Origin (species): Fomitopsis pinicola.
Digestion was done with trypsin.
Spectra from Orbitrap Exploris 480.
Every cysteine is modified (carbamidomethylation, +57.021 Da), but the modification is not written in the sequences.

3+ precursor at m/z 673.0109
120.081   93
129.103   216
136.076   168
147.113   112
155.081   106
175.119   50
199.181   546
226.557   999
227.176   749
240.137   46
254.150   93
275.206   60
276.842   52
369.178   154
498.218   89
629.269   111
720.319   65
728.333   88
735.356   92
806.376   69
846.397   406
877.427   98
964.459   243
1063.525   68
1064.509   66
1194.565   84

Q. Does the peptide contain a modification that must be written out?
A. Negative.

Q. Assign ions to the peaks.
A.
147.113 → y1
275.206 → y2
735.356 → y6
877.427 → y8
964.459 → y9
1063.525 → y10
1194.565 → y11
846.397 → y16++
227.176 → b2
129.103 → y1-H2O
199.181 → a2
155.081 → int PG
254.150 → int VPG
369.178 → int PGVD
498.218 → int PGVDE

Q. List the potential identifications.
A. ILVPGVDEMVSAASDEEKK
Chance of being right: 99%

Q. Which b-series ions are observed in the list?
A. b2.

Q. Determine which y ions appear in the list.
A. y1, y2, y6, y8, y9, y10, y11 and y16.

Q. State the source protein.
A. Peptidase M20 dimerisation domain-containing protein (FOMPIDRAFT_1021435, S8EL29, Fomitopsis schrenkii), residues 262 to 280.

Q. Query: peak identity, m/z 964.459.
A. The annotation at m/z 964.459 is y9, which stands for the last 9 residues (SAASDEEKK), charge 1+.